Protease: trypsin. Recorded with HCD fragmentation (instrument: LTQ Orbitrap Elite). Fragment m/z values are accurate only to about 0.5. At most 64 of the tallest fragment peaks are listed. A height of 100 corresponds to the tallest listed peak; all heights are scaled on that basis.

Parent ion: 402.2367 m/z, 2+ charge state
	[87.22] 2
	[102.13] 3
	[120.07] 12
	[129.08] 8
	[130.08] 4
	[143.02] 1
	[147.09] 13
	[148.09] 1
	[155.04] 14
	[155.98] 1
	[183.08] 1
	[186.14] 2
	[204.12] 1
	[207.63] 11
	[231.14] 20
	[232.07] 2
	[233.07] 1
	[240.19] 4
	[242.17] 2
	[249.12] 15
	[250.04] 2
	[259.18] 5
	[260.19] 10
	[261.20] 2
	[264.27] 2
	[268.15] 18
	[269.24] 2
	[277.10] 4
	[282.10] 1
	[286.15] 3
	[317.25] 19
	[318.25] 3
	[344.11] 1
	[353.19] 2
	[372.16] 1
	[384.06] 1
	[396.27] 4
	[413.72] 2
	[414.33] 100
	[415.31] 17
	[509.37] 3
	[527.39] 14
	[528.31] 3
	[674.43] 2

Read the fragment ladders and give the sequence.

The precursor at m/z 402.2367, charge 2+, has a neutral mass of 802.459 Da.

The y series is read from the C-terminus and starts from water plus a proton (19.018):
y1 147.09: +128.07 = K/Q
y2 260.19: +113.10 = L/I
y3 317.25: +57.06 = G
y4 414.33: +97.08 = P
y5 527.39: +113.06 = L/I
Last y ion to MH+: 276.08 = a gap, perhaps E + F, or E + M(+15.99), or L/I + Y

These singly charged ions give only part of the sequence: {276.08}LPGL(K/Q). Mass does not tell L from I, so L stands for either.

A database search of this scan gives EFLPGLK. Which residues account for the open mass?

276.08: EF, 276.111 by calculation
Calculated mass 802.459 Da; observed 802.459 Da.

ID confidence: high, 99%
Interpreted peaks: y4 414.33; y3 317.25; y4 13C 415.31; a2 249.12; y5 527.39; y1 147.09; Imm-F 120.07; y4++ 207.63; y2 260.19; y1-H2O 129.08; b2-H2O 259.18; b2 277.10; y4-H2O 396.27; y5 13C 528.31; a1 102.13; y5-H2O 509.37; y5++ 264.27